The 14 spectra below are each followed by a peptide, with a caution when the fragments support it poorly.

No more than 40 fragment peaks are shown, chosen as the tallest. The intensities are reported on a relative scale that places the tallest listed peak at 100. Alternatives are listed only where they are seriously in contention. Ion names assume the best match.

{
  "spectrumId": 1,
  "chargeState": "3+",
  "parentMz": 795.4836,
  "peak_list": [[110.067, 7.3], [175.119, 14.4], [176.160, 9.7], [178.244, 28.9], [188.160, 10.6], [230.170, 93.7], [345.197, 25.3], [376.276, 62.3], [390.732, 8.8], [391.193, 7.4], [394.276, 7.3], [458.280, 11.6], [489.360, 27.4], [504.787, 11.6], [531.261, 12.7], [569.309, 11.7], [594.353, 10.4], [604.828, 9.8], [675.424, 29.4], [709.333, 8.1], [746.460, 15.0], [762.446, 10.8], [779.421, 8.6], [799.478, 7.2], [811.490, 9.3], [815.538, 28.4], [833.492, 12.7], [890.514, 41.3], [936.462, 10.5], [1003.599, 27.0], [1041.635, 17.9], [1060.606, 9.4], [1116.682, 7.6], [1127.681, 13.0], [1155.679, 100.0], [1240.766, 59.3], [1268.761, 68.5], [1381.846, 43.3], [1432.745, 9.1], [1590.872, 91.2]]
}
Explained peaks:
m/z 376.276: y_1
m/z 489.360: y_2
m/z 675.424: y_4
m/z 746.460: y_5
m/z 833.492: y_6
m/z 890.514: y_7
m/z 1003.599: y_8
m/z 1116.682: y_9
m/z 345.197: b_1
m/z 458.280: b_2
m/z 815.538: b_3
m/z 1041.635: b_5
m/z 1155.679: b_6
m/z 1268.761: b_7
m/z 1381.846: b_8
m/z 811.490: b_11-NH3 2+
m/z 1127.681: a_6
m/z 1240.766: a_7
m/z 230.170: intact tag
What it could be:
  [+229.1629]-DIK[+229.1629]PENLLLGSAGELK[+229.1629], near certain, 99%
Elemental formula: C99[13C]12H189N22[15N]3O31 | From protein: Aurora kinase A (AURKA, O14965) | Residues whose order the peaks leave open: P4-E5, G13-E14

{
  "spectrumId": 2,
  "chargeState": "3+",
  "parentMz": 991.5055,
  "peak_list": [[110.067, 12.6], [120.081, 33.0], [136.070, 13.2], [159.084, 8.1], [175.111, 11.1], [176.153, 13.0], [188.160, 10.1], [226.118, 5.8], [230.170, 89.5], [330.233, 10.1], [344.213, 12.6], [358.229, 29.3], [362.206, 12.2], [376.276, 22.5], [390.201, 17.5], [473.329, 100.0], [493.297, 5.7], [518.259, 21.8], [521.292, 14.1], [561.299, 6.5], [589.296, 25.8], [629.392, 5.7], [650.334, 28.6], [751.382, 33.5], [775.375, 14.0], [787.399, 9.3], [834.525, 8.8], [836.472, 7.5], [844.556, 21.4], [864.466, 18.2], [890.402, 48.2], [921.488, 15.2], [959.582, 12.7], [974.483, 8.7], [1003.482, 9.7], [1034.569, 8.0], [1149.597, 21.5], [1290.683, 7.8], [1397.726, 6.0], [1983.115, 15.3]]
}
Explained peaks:
m/z 844.556: y_5
m/z 959.582: y_6
m/z 1290.683: y_9
m/z 390.201: b_1
m/z 518.259: b_2
m/z 589.296: b_3
m/z 775.375: b_4
m/z 890.402: b_5
m/z 1003.482: b_6
m/z 629.392: y_3-NH3
m/z 362.206: a_1
m/z 561.299: a_3
m/z 120.081: imm(F)
m/z 230.170: intact tag
What it could be:
  [+229.1629]-C[+57.0215]QAWDLGTNFFLSEDDVVNK[+229.1629]R, very likely, 90%
Elemental formula: C126[13C]8H204N32[15N]2O40S | From protein: Ubiquitin-like modifier-activating enzyme 6 (UBA6, A0AVT1) | Residues whose order the peaks leave open: G7-L12, S13-D15, V17-R21

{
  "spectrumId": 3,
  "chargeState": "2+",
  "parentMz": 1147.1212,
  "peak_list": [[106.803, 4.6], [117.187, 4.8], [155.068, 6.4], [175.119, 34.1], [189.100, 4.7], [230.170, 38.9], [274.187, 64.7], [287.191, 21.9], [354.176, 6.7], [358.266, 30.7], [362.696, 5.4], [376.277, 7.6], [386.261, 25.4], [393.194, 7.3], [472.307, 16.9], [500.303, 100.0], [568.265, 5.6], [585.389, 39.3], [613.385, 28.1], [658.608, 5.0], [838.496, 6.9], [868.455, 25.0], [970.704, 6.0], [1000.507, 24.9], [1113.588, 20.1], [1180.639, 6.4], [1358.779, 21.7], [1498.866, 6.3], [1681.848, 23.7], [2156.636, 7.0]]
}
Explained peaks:
m/z 175.119: y_1
m/z 274.187: y_2
m/z 1000.507: y_9
m/z 1113.588: y_10
m/z 287.191: b_1
m/z 386.261: b_2
m/z 500.303: b_3
m/z 613.385: b_4
m/z 838.496: b_7
m/z 1180.639: b_10
m/z 358.266: a_2
m/z 472.307: a_3
m/z 585.389: a_4
m/z 354.176: internal PGAQ
m/z 230.170: intact tag
What it could be:
  [+229.1629]-GVNLPGAQVDLPGLSEQDVR, very likely, 90%
Elemental formula: C96[13C]4H166N27[15N]O33 | From protein: Pyruvate kinase PKLR (PKLR, P30613) | Residues whose order the peaks leave open: P5-A7, Q8-D10, P12-D18

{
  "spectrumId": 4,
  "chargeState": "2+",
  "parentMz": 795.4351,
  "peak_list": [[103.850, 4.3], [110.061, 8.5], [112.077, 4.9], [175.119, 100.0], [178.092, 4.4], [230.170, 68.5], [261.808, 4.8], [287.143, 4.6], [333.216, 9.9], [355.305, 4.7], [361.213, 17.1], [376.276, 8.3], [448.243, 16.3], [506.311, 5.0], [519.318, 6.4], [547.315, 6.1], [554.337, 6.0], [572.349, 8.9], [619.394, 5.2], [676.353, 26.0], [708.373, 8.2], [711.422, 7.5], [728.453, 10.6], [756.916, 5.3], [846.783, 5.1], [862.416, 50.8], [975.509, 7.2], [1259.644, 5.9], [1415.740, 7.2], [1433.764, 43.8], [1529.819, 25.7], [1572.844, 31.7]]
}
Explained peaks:
m/z 175.119: y_1
m/z 728.453: y_6
m/z 361.213: b_1
m/z 448.243: b_2
m/z 547.315: b_3
m/z 676.353: b_4
m/z 862.416: b_6
m/z 975.509: b_7
m/z 1259.644: b_10
m/z 1415.740: b_11
m/z 708.373: b_11 2+
m/z 711.422: y_6-NH3
m/z 333.216: a_1
m/z 519.318: a_3
m/z 230.170: intact tag
What it could be:
  [+229.1629]-MSVEADINGLRR, near certain, 99%
Elemental formula: C63[13C]4H117N20[15N]O21S | Residues whose order the peaks leave open: A5-D6, N8-L10

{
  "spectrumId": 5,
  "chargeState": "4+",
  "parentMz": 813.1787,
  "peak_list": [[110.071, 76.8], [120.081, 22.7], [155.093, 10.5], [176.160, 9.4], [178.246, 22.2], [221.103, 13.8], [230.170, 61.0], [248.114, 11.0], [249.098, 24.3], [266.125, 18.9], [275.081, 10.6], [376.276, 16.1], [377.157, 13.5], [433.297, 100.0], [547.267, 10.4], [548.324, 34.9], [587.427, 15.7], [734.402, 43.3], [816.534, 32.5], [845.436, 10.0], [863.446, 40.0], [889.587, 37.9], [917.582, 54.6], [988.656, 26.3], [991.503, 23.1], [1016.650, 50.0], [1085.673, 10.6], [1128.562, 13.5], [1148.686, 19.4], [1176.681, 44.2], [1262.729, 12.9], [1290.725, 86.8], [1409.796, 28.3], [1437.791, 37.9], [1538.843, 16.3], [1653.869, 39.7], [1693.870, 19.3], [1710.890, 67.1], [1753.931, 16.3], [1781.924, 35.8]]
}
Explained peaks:
m/z 376.276: y_1
m/z 433.297: y_2
m/z 548.324: y_3
m/z 734.402: y_4
m/z 863.446: y_5
m/z 991.503: y_6
m/z 1128.562: y_7
m/z 587.427: b_1
m/z 816.534: b_3
m/z 917.582: b_4
m/z 1016.650: b_5
m/z 1176.681: b_6
m/z 1290.725: b_7
m/z 1437.791: b_8
m/z 1538.843: b_9
m/z 1653.869: b_10
m/z 1710.890: b_11
m/z 1781.924: b_12
m/z 845.436: y_5-H2O
m/z 1693.870: b_11-NH3
m/z 889.587: a_4
m/z 988.656: a_5
m/z 1148.686: a_6
m/z 1262.729: a_7
m/z 1409.796: a_8
m/z 1753.931: a_12
m/z 266.125: internal QH
m/z 275.081: internal C[+57.0215]N
m/z 110.071: imm(H)
m/z 120.081: imm(F)
m/z 230.170: intact tag
What it could be:
  [+229.1629]-K[+229.1629]TQTVC[+57.0215]NFTDGALVQHQEWDGK[+229.1629], near certain, 99%
Elemental formula: C134[13C]12H228N35[15N]3O43S | From protein: Fatty acid-binding protein 5 (FABP5, Q01469) | Residues whose order the peaks leave open: T2-Q3, L13-Q15

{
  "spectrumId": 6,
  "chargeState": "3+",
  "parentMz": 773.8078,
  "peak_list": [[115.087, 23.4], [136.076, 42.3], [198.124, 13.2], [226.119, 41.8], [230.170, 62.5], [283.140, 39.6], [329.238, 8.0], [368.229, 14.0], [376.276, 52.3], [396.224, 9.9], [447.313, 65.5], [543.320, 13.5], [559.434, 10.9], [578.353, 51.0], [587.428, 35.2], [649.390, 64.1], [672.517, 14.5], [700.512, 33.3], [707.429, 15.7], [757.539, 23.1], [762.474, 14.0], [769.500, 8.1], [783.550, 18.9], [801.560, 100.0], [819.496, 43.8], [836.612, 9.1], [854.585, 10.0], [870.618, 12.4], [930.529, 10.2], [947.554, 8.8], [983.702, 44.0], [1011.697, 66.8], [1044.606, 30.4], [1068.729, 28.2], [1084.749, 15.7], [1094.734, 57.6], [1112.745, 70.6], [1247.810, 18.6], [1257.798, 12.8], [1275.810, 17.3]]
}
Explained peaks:
m/z 376.276: y_1
m/z 447.313: y_2
m/z 578.353: y_3
m/z 649.390: y_4
m/z 762.474: y_5
m/z 819.496: y_6
m/z 947.554: y_7
m/z 1044.606: y_8
m/z 587.428: b_1
m/z 700.512: b_2
m/z 801.560: b_3
m/z 1011.697: b_5
m/z 1112.745: b_6
m/z 1275.810: b_7
m/z 930.529: y_7-NH3
m/z 783.550: b_3-H2O
m/z 1094.734: b_6-H2O
m/z 1257.798: b_7-H2O
m/z 559.434: a_1
m/z 672.517: a_2
m/z 983.702: a_5
m/z 1084.749: a_6
m/z 1247.810: a_7
m/z 198.124: internal PQ-CO
m/z 226.119: internal PQ
m/z 283.140: internal PQG
m/z 396.224: internal PQGL
m/z 136.076: imm(Y)
m/z 230.170: intact tag
What it could be:
  [+229.1629]-K[+229.1629]LTPITYPQGLAMAK[+229.1629], near certain, 99%
Elemental formula: C99[13C]12H186N21[15N]3O26S | From protein: Ras-related C3 botulinum toxin substrate 1 (RAC1, P63000) | Residues whose order the peaks leave open: P4-I5

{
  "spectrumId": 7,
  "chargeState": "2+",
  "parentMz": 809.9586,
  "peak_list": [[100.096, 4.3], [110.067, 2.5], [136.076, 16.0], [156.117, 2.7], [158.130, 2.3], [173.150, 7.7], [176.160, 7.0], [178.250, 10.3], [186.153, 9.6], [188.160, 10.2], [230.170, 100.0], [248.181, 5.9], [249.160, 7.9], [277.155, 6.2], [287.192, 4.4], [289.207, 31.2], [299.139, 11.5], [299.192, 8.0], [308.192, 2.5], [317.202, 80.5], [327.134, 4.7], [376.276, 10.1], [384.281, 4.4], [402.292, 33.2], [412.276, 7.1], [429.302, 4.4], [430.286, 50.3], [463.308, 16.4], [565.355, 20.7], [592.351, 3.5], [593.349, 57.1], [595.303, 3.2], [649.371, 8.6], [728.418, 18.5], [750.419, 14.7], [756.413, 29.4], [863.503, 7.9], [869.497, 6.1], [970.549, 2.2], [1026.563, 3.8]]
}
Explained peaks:
m/z 376.276: y_1
m/z 463.308: y_2
m/z 592.351: y_3
m/z 649.371: y_4
m/z 750.419: y_5
m/z 863.503: y_6
m/z 1026.563: y_7
m/z 317.202: b_1
m/z 430.286: b_2
m/z 593.349: b_3
m/z 756.413: b_4
m/z 869.497: b_5
m/z 970.549: b_6
m/z 412.276: b_2-H2O
m/z 289.207: a_1
m/z 402.292: a_2
m/z 565.355: a_3
m/z 728.418: a_4
m/z 249.160: internal IY-CO
m/z 277.155: internal IY
m/z 299.139: internal YY-CO
m/z 327.134: internal YY
m/z 136.076: imm(Y)
m/z 230.170: intact tag
What it could be:
  [+229.1629]-SIYYITGESK[+229.1629], near certain, 99%
Elemental formula: C69[13C]8H121N13[15N]2O22 | Residues whose order the peaks leave open: none

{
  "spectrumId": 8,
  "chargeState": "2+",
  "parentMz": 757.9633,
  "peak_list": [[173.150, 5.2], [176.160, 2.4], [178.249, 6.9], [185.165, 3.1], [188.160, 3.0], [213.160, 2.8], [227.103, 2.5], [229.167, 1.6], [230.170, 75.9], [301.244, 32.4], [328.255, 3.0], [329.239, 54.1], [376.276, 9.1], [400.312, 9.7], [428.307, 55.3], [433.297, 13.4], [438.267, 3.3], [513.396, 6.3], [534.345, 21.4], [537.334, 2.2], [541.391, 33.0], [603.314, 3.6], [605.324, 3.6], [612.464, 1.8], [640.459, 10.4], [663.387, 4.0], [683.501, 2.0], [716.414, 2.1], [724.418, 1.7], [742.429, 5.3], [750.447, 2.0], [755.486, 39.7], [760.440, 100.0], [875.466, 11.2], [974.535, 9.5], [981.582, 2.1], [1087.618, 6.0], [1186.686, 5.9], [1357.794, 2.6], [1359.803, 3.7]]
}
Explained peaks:
m/z 376.276: y_1
m/z 433.297: y_2
m/z 534.345: y_3
m/z 663.387: y_4
m/z 760.440: y_5
m/z 875.466: y_6
m/z 974.535: y_7
m/z 1087.618: y_8
m/z 1186.686: y_9
m/z 329.239: b_1
m/z 428.307: b_2
m/z 541.391: b_3
m/z 640.459: b_4
m/z 755.486: b_5
m/z 981.582: b_7
m/z 742.429: y_5-H2O
m/z 301.244: a_1
m/z 400.312: a_2
m/z 513.396: a_3
m/z 612.464: a_4
m/z 185.165: internal VI-CO
m/z 213.160: internal VI
m/z 227.103: internal PE
m/z 230.170: intact tag
What it could be:
  [+229.1629]-VVIVDPETGK[+229.1629], near certain, 99%
Elemental formula: C63[13C]8H121N13[15N]2O20 | From protein: Plectin (PLEC, Q15149) | Residues whose order the peaks leave open: none

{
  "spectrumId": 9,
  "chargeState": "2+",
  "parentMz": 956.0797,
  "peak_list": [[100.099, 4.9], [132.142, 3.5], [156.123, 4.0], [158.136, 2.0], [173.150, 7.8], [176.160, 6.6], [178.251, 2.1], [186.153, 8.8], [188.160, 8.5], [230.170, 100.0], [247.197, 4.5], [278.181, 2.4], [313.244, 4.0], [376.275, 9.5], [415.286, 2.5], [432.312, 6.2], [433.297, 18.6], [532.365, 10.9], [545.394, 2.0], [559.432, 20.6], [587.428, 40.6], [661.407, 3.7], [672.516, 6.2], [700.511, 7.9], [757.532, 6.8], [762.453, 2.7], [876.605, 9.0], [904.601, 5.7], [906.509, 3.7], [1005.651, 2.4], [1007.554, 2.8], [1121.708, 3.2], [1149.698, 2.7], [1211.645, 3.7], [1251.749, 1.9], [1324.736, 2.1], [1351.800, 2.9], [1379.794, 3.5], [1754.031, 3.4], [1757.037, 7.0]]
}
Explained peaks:
m/z 376.275: y_1
m/z 433.297: y_2
m/z 532.365: y_3
m/z 661.407: y_4
m/z 762.453: y_5
m/z 906.509: y_7
m/z 1007.554: y_8
m/z 1211.645: y_10
m/z 1324.736: y_11
m/z 587.428: b_1
m/z 700.511: b_2
m/z 757.532: b_3
m/z 904.601: b_4
m/z 1005.651: b_5
m/z 1149.698: b_7
m/z 1379.794: b_9
m/z 415.286: y_2-H2O
m/z 559.432: a_1
m/z 672.516: a_2
m/z 876.605: a_4
m/z 1121.708: a_7
m/z 1351.800: a_9
m/z 230.170: intact tag
What it could be:
  [+229.1629]-K[+229.1629]IGFTGSTEVGK[+229.1629], near certain, 99%
Elemental formula: C78[13C]12H150N17[15N]3O24 | From protein: Cytosolic 10-formyltetrahydrofolate dehydrogenase (ALDH1L1, O75891) | Residues whose order the peaks leave open: G6-S7

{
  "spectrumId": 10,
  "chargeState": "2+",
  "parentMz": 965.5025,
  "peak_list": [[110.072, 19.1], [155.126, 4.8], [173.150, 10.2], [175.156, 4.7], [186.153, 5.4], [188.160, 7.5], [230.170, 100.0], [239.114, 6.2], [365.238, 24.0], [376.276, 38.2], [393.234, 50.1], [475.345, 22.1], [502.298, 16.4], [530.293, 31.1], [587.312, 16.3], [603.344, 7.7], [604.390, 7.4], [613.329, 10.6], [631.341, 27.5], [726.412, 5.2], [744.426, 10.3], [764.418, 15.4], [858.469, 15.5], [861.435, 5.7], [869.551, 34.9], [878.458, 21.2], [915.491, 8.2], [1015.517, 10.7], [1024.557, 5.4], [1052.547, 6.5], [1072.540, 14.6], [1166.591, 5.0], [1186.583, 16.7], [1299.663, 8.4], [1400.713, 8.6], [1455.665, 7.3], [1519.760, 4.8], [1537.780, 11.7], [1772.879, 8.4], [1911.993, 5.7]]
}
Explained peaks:
m/z 376.276: y_1
m/z 475.345: y_2
m/z 604.390: y_3
m/z 764.418: y_4
m/z 878.458: y_5
m/z 1015.517: y_6
m/z 1072.540: y_7
m/z 1186.583: y_8
m/z 1299.663: y_9
m/z 1400.713: y_10
m/z 1537.780: y_11
m/z 393.234: b_1
m/z 530.293: b_2
m/z 631.341: b_3
m/z 744.426: b_4
m/z 858.469: b_5
m/z 915.491: b_6
m/z 1052.547: b_7
m/z 1166.591: b_8
m/z 1455.665: b_10
m/z 861.435: y_5-NH3
m/z 1519.760: y_11-H2O
m/z 613.329: b_3-H2O
m/z 726.412: b_4-H2O
m/z 365.238: a_1
m/z 502.298: a_2
m/z 603.344: a_3
m/z 1024.557: a_7
m/z 239.114: internal HT
m/z 110.072: imm(H)
m/z 230.170: intact tag
What it could be:
  [+229.1629]-YHTINGHNC[+57.0215]EVK[+229.1629], near certain, 99%
Elemental formula: C78[13C]8H134N22[15N]2O24S | From protein: Heterogeneous nuclear ribonucleoprotein A3 (HNRNPA3, P51991) | Residues whose order the peaks leave open: none

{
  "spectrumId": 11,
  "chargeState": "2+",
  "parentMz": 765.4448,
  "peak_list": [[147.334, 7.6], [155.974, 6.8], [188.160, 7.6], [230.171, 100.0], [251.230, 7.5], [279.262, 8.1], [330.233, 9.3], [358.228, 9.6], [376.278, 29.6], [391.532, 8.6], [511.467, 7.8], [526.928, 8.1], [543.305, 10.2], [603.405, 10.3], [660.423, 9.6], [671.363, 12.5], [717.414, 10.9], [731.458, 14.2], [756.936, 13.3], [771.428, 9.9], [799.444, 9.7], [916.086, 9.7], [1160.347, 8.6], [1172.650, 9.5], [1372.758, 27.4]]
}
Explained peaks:
m/z 376.278: y_1
m/z 603.405: y_3
m/z 660.423: y_4
m/z 731.458: y_5
m/z 1172.650: y_9
m/z 358.228: b_1
m/z 543.305: b_3
m/z 671.363: b_4
m/z 330.233: a_1
m/z 756.936: precursor-NH3 2+
m/z 230.171: intact tag
What it could be:
  [+229.1629]-QGQQQAGGK[+42.0106]K[+229.1629], near certain, 98%
Elemental formula: C59[13C]8H114N18[15N]2O20 | From protein: Heterogeneous nuclear ribonucleoprotein U (HNRNPU, Q00839) | Residues whose order the peaks leave open: G2-Q3, G8-K9

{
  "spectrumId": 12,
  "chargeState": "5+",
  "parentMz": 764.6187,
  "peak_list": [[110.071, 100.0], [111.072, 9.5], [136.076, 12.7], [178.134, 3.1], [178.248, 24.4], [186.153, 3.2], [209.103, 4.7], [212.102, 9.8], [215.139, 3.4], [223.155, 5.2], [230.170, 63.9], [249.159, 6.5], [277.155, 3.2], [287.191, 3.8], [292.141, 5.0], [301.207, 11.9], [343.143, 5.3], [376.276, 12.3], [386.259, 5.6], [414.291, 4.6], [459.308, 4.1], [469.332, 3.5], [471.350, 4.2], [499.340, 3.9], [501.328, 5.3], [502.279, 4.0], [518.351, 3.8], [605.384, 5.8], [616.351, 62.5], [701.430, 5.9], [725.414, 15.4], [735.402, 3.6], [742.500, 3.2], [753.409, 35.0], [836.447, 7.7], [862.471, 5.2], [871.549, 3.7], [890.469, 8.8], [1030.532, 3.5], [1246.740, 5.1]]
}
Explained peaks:
m/z 376.276: y_1
m/z 605.384: y_3
m/z 836.447: y_5
m/z 1030.532: y_7
m/z 301.207: b_1
m/z 414.291: b_2
m/z 501.328: b_3
m/z 616.351: b_4
m/z 753.409: b_5
m/z 890.469: b_6
m/z 502.279: b_7 2+
m/z 735.402: b_5-H2O
m/z 725.414: a_5
m/z 862.471: a_6
m/z 209.103: internal HA
m/z 212.102: internal PN
m/z 215.139: internal TL
m/z 249.159: internal IY-CO
m/z 277.155: internal IY
m/z 292.141: internal PGH
m/z 343.143: internal PNM
m/z 471.350: internal LK[+229.1629]
m/z 110.071: imm(H)
m/z 136.076: imm(Y)
m/z 230.170: intact tag
What it could be:
  [+229.1629]-ALSDHHIYLEGTLLK[+229.1629]PNMVTPGHAC[+57.0215]TQK[+229.1629], very likely, 90%
Elemental formula: C161[13C]12H279N42[15N]3O47S2 | From protein: Fructose-bisphosphate aldolase A (ALDOA, P04075) | Residues whose order the peaks leave open: Y8-P21, G22-H23, A24-C25, T26-Q27

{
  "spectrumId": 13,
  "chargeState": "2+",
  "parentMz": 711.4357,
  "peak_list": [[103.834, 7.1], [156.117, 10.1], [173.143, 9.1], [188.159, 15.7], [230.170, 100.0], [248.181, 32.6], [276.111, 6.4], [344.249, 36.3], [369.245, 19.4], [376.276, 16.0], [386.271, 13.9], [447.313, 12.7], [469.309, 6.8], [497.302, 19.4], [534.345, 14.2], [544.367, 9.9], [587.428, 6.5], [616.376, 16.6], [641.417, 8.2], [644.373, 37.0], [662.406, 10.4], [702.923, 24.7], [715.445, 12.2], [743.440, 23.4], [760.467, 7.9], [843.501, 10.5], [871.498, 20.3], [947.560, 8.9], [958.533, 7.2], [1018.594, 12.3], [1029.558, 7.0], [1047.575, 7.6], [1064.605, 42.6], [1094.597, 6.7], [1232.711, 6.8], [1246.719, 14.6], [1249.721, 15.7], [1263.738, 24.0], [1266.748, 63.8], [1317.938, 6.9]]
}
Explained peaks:
m/z 376.276: y_1
m/z 447.313: y_2
m/z 534.345: y_3
m/z 662.406: y_4
m/z 386.271: b_1
m/z 760.467: b_4
m/z 1018.594: y_7-H2O
m/z 497.302: b_2-NH3
m/z 644.373: b_3-NH3
m/z 743.440: b_4-NH3
m/z 871.498: b_5-NH3
m/z 958.533: b_6-NH3
m/z 702.923: precursor-NH3 2+
m/z 230.170: intact tag
What it could be:
  [+229.1629]-RQFVQSAK[+229.1629], very likely, 90%
Elemental formula: C58[13C]8H110N16[15N]2O16 | From protein: Talin-1 (TLN1, Q9Y490) | Residues whose order the peaks leave open: Q2-V4

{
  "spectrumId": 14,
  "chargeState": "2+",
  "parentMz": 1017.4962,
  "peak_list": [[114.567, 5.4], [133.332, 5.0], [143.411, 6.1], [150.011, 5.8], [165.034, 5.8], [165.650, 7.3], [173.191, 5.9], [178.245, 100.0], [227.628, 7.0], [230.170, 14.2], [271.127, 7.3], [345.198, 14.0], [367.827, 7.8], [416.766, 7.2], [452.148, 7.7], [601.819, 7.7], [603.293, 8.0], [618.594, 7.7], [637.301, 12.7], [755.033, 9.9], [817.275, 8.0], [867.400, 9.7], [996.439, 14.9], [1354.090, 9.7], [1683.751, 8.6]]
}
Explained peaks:
m/z 345.198: b_1
m/z 637.301: b_3
m/z 867.400: b_5
m/z 996.439: b_6
m/z 230.170: intact tag
What it could be:
  [+229.1629]-DYEETELISTTANYR, likely, 80%
  other, long shot, 20%

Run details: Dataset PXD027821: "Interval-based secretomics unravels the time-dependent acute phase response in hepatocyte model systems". Sample species: Homo sapiens. The proteins underwent trypsin digestion. Run on Q Exactive.